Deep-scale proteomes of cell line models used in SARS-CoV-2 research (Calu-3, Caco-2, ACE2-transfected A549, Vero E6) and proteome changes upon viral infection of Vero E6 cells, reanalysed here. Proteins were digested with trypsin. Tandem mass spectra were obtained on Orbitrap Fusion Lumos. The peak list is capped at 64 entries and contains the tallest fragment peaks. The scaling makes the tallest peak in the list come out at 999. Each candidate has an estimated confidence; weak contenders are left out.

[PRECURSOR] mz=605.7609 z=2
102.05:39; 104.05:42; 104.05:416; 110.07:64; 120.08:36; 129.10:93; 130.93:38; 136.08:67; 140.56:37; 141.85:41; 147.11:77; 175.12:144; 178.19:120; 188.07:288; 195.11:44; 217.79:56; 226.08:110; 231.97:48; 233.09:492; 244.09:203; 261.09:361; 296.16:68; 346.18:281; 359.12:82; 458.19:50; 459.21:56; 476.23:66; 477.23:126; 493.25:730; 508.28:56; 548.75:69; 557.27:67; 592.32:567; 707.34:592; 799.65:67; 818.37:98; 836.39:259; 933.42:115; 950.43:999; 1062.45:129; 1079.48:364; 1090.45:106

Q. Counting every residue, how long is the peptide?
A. Its length is 10 residues.

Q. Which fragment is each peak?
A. 175.12 y1 +R, 346.18 y3 +GN, 493.25 y4 +F, 592.32 y5 +V, 707.34 y6 +D, 836.39 y7 +E, 950.43 y8 +N, 1079.48 y9 +E, 261.09 b2 +ME, 476.23 y4-NH3, 818.37 y7-H2O, 1062.45 y9-NH3, 233.09 a2, 226.08 internal EN-H2O, 244.09 internal EN, 359.12 internal NED, 458.19 internal NEDV, 102.05 immonium E, 104.05 immonium M, 120.08 immonium F

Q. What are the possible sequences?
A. MENEDVFGNR
Probability: 0.99

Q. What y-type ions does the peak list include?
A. y1, y3, y4, y5, y6, y7, y8 and y9.

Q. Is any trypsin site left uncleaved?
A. The peptide contains none.

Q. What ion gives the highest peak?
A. The peak at m/z 950.43 is assigned to y8, which represents the last 8 residues (NEDVFGNR), charge 1+.